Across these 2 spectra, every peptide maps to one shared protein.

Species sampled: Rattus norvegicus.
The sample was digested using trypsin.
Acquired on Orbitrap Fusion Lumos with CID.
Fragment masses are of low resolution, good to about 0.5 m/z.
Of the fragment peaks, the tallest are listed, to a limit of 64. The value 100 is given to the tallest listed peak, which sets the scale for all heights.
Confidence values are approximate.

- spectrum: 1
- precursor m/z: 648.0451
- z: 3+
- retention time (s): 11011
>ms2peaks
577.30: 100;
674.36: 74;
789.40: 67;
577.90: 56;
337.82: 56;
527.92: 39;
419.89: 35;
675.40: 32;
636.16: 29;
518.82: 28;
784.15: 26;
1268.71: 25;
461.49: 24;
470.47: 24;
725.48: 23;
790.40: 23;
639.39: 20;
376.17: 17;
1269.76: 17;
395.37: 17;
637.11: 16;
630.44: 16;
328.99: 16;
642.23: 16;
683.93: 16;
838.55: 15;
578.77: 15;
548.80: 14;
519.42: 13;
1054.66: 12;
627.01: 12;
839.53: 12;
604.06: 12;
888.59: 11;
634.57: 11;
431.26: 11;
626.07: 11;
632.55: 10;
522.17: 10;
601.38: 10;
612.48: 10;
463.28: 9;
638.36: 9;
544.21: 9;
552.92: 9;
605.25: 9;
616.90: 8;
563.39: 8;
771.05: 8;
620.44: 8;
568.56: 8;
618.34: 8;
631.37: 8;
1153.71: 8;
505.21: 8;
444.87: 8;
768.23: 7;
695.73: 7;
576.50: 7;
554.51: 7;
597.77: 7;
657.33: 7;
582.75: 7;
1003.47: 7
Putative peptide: (tmt)-IAPTILTDVDPNSK(tmt) (0.99)
Fragment matches:
337.82  y4^2
376.17  y1
395.37  y5^2
419.89  b6^2
444.87  y6^2
461.49  b7-H2O^2
463.28  y2
470.47  b7^2
518.82  b8-H2O^2
527.92  b8^2
552.92  y8^2
568.56  b9-H2O^2
577.30  y3
612.48  b4
626.07  b10-H2O^2
642.23  parent-H2O^3
674.36  y4
675.40  y4 isotope
725.48  b5
784.15  b13^2
789.40  y5
790.40  y5 isotope
838.55  b6
888.59  y6
1003.47  y7
1054.66  b8
1153.71  b9
1268.71  b10
1269.76  b10 isotope

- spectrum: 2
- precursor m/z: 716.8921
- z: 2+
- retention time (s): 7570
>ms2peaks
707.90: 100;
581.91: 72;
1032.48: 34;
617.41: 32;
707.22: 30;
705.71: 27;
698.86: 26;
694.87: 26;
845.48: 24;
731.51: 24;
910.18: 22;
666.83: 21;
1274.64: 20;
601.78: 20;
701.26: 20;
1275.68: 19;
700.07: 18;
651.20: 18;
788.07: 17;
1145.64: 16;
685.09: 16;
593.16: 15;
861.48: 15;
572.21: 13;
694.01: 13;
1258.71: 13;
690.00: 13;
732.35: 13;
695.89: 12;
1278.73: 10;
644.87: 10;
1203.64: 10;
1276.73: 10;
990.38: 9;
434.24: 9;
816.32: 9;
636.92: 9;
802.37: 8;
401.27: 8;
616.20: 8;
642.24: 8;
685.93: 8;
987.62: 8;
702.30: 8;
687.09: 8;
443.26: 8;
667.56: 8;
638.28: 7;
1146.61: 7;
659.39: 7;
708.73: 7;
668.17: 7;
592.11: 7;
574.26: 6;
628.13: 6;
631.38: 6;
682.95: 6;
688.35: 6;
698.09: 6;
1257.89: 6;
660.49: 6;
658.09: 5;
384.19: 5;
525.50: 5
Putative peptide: (tmt)-GGVEETTELLR (0.99)
Fragment matches:
384.19  y3-NH3
401.27  y3
443.26  b3
572.21  b4
631.38  y5
701.26  b5
702.30  b5 isotope
707.90  parent-H2O^2
802.37  b6
861.48  y7
990.38  y8
1032.48  b8
1145.64  b9
1258.71  b10

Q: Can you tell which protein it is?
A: Aldehyde dehydrogenase family 3 member A2 (Aldh3a2, P30839).

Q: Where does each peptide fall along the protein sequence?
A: GGVEETTELLR (165-175), IAPTILTDVDPNSK (313-326).

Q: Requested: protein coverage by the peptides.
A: Covered: 25 of 484 residues = 5%.